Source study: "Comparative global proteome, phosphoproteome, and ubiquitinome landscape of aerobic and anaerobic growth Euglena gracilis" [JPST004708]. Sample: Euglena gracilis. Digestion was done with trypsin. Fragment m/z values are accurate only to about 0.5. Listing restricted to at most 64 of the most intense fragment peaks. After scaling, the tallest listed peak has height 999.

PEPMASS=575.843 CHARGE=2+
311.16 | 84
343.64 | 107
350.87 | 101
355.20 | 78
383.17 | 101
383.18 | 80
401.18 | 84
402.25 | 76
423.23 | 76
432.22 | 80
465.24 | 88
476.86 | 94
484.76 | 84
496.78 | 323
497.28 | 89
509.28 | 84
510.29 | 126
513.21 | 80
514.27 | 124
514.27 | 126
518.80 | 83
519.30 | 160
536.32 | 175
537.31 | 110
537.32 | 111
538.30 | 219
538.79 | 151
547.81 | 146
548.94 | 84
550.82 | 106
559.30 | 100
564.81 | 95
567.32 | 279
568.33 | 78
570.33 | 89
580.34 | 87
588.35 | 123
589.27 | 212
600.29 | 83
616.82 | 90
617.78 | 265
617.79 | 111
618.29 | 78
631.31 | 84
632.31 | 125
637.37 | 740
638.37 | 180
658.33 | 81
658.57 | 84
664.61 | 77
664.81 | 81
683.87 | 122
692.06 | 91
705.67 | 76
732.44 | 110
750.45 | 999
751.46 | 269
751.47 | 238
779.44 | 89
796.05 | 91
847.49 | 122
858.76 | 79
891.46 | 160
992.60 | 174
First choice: GTK(gg)LTLYLK, 99%
PTMs: a diglycine remnant of ubiquitin on K3
Monoisotopic mass: 1149.6758 Da
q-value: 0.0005
Neutral mass: 1149.671 Da
Ions assigned: b3-H2O (383.17), b3 (401.18), y3 (423.23), y7++ (496.78), b4 (514.27), y4-NH3 (519.30), y4 (536.32), y5 (637.37), y5 iso1 (638.37), y6-H2O (732.44), y6 (750.45), y6 iso1 (751.46), b7 (891.46), y7 (992.60)